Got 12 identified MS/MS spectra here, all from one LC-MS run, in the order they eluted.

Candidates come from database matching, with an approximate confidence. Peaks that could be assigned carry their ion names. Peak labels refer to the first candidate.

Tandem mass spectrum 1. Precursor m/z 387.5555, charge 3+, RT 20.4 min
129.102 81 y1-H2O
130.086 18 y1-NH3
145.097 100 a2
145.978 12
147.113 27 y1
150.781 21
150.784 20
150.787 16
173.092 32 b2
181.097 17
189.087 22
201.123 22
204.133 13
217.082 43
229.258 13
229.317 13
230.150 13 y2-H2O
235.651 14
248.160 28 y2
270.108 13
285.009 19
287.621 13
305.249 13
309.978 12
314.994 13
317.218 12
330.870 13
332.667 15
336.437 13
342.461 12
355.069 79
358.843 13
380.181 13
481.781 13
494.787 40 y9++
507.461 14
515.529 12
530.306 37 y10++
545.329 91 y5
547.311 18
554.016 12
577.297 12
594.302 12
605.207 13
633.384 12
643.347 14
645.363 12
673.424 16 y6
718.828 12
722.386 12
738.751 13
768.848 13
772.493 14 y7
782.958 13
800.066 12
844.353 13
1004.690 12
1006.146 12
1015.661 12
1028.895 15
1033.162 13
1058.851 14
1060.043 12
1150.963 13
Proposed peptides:
- TASEVKPTVTK, probability 0.99

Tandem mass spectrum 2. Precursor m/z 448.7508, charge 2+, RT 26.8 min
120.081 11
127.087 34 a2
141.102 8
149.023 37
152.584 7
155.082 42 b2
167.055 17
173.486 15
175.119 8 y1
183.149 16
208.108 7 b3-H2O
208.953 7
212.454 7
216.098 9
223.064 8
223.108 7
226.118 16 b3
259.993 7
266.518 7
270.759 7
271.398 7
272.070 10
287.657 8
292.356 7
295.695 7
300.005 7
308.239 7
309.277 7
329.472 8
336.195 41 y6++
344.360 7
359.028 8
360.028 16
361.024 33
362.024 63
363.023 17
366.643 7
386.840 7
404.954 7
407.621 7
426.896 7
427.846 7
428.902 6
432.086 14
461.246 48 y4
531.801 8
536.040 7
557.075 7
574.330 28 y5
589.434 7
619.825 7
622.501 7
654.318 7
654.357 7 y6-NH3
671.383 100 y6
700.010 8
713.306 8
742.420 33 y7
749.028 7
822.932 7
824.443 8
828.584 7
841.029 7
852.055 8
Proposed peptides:
- GPAPISQAR, probability 0.99

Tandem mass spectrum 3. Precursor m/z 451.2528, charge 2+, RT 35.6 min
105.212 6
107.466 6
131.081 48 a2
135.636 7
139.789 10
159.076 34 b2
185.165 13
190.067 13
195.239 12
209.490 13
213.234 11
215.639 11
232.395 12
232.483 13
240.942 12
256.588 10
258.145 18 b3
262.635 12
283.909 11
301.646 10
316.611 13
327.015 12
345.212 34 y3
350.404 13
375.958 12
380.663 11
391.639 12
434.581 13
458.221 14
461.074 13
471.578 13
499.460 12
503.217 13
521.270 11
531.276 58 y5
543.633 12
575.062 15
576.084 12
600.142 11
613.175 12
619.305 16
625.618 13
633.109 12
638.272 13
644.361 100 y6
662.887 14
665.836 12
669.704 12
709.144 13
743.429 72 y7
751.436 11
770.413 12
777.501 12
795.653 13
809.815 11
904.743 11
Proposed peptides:
- SAVLDAPTK, probability 0.98

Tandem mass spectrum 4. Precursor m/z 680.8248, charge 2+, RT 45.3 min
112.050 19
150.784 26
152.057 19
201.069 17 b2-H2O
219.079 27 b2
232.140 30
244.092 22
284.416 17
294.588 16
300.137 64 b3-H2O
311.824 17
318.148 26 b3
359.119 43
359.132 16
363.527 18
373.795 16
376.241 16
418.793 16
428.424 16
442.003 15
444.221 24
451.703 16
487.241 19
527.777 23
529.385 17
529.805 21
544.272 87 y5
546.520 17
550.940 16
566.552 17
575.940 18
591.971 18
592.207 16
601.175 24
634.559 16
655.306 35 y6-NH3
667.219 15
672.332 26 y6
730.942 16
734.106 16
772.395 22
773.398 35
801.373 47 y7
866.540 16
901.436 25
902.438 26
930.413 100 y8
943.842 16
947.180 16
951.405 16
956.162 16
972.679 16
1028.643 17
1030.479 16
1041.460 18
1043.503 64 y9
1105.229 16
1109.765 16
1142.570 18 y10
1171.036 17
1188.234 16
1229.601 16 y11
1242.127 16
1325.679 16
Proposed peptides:
- MSVIEEQPNGEK, probability 0.99

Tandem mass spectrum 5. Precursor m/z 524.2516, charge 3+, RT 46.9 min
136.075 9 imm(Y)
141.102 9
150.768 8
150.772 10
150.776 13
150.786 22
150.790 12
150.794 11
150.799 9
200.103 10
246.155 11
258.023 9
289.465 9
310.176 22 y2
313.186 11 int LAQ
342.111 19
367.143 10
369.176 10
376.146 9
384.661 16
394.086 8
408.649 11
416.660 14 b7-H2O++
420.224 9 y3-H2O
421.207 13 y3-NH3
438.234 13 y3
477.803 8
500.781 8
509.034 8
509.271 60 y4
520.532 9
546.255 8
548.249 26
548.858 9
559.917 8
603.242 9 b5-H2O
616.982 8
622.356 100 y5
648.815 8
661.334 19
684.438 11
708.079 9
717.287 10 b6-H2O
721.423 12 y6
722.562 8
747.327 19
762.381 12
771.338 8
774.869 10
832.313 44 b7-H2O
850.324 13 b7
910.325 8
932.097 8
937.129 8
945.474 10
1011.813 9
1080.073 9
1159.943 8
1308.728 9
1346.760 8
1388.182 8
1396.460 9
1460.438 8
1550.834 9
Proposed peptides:
- ETM(+15.99)KDNDVLAQYK, probability 0.90

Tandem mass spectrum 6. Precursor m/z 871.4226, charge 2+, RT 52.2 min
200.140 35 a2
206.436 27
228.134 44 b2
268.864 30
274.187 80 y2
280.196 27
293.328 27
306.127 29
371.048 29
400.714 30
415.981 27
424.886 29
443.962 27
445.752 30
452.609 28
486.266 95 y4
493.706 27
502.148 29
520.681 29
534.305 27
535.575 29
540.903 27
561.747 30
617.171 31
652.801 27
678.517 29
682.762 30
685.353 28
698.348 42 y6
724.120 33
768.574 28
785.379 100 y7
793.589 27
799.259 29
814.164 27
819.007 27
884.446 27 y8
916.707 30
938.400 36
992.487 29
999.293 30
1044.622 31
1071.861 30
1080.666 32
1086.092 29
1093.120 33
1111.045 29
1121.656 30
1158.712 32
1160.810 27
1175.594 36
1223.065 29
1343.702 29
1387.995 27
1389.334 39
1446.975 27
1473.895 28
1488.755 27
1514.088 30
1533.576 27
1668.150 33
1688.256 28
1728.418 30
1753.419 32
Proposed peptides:
- NLSASEQQVSPDPDVR, probability 0.90

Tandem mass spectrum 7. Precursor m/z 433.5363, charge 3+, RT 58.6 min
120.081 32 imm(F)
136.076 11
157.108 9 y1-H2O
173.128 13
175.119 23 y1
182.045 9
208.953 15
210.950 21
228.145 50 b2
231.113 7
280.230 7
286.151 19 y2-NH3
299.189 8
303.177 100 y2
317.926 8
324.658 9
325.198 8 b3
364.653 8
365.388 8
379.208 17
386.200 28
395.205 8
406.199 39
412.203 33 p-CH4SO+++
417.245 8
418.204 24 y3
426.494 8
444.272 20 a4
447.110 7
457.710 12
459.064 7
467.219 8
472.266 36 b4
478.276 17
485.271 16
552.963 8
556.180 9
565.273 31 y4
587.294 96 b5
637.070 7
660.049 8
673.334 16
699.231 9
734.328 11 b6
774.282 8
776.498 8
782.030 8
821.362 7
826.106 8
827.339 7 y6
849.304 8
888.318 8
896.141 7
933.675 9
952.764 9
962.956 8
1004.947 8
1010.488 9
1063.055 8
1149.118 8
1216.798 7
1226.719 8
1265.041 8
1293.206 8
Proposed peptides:
- RAPFDM(+15.99)FDQR, probability 0.99

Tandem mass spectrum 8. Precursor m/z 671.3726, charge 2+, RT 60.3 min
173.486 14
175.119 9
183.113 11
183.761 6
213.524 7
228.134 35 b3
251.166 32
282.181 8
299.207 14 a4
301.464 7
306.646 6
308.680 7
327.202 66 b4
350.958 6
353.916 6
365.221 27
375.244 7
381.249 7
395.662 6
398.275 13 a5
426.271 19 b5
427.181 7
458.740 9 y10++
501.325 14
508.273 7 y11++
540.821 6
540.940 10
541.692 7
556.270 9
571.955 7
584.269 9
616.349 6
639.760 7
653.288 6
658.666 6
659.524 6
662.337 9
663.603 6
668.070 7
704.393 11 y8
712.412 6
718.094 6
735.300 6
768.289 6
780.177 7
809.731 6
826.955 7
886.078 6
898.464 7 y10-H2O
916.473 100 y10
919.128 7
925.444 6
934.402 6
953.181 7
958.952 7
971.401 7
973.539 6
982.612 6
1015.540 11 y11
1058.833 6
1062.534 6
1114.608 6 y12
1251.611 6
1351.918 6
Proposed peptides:
- GAVVVPDGSGAVSVK, probability 0.90

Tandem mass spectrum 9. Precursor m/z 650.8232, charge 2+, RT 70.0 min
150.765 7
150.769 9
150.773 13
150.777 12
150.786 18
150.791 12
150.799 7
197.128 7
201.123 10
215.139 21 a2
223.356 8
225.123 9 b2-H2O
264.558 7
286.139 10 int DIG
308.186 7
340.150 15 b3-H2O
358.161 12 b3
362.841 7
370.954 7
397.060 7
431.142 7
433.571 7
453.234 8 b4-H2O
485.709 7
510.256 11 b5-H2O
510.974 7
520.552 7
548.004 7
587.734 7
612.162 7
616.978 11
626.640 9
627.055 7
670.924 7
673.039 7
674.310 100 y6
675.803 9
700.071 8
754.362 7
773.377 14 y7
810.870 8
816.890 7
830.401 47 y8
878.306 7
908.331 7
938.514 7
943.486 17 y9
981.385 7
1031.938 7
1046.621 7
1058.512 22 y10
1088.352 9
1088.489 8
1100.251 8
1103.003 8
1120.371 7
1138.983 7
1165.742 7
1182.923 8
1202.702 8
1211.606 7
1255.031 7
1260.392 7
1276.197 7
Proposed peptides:
- EIDIGVPDETGR, probability 0.90

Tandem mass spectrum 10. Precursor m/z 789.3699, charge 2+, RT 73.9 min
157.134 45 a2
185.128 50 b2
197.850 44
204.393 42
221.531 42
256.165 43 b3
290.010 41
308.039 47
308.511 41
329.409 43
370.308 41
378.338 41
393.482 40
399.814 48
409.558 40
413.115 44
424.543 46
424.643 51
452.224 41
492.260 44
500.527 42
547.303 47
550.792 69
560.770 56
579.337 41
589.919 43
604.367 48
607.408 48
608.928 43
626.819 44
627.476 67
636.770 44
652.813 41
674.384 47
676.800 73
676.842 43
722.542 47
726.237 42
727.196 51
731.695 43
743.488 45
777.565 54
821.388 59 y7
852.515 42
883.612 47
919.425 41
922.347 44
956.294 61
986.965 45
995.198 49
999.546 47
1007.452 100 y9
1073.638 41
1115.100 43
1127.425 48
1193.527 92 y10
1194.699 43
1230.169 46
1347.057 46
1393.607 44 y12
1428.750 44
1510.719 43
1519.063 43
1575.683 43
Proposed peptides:
- ALAEWGESEEELSK, probability 0.90

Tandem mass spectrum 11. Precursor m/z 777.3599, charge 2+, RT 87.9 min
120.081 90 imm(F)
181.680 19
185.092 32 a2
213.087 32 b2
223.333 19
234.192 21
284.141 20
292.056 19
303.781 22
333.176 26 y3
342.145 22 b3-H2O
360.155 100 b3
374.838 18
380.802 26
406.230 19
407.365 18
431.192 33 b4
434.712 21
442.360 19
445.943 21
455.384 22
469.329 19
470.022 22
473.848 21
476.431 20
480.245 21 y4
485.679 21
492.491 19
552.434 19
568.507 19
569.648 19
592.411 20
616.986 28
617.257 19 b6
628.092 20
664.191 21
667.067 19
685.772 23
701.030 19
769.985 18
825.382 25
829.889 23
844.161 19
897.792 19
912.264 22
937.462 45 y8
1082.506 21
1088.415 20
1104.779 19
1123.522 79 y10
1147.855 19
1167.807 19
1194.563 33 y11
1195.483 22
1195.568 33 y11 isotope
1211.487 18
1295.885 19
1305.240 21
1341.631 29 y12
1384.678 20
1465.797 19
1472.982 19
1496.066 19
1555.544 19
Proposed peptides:
- DPFAGEIETNFGEK, probability 0.90

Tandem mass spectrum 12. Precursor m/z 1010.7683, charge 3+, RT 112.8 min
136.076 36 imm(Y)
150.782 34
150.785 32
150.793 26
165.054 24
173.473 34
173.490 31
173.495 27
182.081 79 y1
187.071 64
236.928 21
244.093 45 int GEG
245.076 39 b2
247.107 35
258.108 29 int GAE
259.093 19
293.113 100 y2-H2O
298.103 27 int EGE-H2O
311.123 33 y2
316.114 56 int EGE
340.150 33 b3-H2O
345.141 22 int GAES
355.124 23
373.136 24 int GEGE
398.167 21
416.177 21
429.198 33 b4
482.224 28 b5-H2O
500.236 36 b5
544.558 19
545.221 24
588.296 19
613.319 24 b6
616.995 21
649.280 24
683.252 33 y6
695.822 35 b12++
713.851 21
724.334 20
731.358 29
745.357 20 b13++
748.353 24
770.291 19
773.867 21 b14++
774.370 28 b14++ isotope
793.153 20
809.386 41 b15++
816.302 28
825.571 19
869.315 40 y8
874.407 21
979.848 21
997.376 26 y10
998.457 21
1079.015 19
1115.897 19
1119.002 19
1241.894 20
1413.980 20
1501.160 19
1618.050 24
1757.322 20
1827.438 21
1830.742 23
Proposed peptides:
- EDLAALEKDFEEVGAESAEGAGEGEGEEY, probability 0.90

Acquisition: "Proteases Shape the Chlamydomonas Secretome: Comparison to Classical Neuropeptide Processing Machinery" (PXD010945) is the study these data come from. Biological source: Chlamydomonas reinhardtii. Conditions of this sample: material: soluble secretome of mating gametes; extract: SDS-PAGE gel slice, tryptic digest. Enzyme: trypsin. The peptides were measured on Orbitrap Fusion.